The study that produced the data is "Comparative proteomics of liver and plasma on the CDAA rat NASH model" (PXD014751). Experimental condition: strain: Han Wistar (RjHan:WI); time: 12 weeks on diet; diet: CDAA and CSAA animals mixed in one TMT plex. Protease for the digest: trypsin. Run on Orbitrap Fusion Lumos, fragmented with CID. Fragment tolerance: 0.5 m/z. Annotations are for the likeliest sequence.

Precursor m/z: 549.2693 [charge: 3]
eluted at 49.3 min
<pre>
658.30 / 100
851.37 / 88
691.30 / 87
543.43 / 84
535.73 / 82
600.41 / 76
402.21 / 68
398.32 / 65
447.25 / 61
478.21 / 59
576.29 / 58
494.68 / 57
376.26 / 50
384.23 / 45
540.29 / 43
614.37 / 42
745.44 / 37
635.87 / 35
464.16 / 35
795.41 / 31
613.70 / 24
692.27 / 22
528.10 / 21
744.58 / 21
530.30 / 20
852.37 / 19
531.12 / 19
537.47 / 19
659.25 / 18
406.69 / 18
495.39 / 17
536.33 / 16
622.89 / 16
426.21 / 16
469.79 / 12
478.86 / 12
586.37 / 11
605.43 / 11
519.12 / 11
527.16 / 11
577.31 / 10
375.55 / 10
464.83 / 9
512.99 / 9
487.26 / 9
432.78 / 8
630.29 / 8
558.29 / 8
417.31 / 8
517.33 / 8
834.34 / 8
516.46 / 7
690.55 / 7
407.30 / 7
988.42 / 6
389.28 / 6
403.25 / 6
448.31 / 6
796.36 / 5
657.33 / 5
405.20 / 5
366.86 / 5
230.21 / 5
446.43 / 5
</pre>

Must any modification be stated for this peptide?
Yes, the peptide is modified: a TMT 6/10/11-plex tag on the N-terminus, carbamidomethylation on C6 and a TMT 6/10/11-plex tag on K10.

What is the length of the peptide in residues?
10 residues long.

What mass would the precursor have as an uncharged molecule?
Result 1644.786 Da; calc: (m/z − 1.00728) × 3.

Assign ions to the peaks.
y1+ = 376.26 | y2+ = 447.25 | y3+ = 576.29 | y4+ = 691.30 | y5+ = 851.37 | y5++ = 426.21 | y6+ = 988.42 | y6++ = 494.68 | y8++ = 622.89 | b2+ = 402.21 | b3+ = 530.30 | b4+ = 658.30 | b5+ = 795.41 | b5++ = 398.32 | b6++ = 478.21 | b7++ = 535.73 | b8++ = 600.41 | b9++ = 635.87 | y3-H2O+ = 558.29 | y5-NH3+ = 834.34 | y5-H2O++ = 417.31 | b5-H2O++ = 389.28 | a4+ = 630.29 | b7-NH3++ or b7-H2O++ = 527.16 | precursor-H2O+++ = 543.43 | b2+ isotope = 403.25 | y2+ isotope = 448.31 | y3+ isotope = 577.31 | b4+ isotope = 659.25 | y4+ isotope = 692.27 | b5+ isotope = 796.36 | y5+ isotope = 852.37

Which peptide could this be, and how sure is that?
[+229.1629]-GDQQHC[+57.0215]DEAK[+229.1629], 0.99

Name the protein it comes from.
Large ribosomal subunit protein uL1 (Rpl10a, P62907), residues 69 to 78; number of other genes with the same peptide: 3.

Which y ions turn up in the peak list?
y1, y2, y3, y4, y5, y6 and y8.